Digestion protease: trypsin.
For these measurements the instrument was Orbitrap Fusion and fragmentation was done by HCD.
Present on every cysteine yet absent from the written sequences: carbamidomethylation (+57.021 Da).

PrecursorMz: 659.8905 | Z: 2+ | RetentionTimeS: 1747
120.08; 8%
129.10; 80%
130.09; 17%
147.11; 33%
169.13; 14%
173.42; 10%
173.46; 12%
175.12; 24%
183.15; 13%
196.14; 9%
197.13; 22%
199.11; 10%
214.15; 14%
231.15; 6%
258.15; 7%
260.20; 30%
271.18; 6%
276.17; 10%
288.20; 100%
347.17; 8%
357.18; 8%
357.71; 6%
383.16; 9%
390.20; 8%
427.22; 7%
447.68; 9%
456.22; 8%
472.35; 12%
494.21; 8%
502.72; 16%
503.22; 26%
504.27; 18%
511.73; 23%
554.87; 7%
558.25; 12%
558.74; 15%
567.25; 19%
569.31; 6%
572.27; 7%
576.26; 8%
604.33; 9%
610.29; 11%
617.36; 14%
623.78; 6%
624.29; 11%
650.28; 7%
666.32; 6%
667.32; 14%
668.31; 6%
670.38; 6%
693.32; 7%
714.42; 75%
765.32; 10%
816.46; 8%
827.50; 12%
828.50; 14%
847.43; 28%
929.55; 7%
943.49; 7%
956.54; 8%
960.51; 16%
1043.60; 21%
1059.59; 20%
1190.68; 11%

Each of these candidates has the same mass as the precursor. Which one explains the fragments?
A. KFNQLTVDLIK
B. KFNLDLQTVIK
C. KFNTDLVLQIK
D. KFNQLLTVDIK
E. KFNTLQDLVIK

Best fit: E

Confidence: 99%
Ions assigned: 120.08: Imm-F; 129.10: y_1-H2O; 130.09: y_1-NH3; 147.11: y_1; 260.20: y_2; 276.17: b_2; 357.18: internal LQD; 472.35: y_4; 828.50: y_7; 847.43: b_7; 929.55: y_8; 943.49: b_8-NH3; 960.51: b_8; 1043.60: y_9; 1059.59: b_9; 1190.68: y_10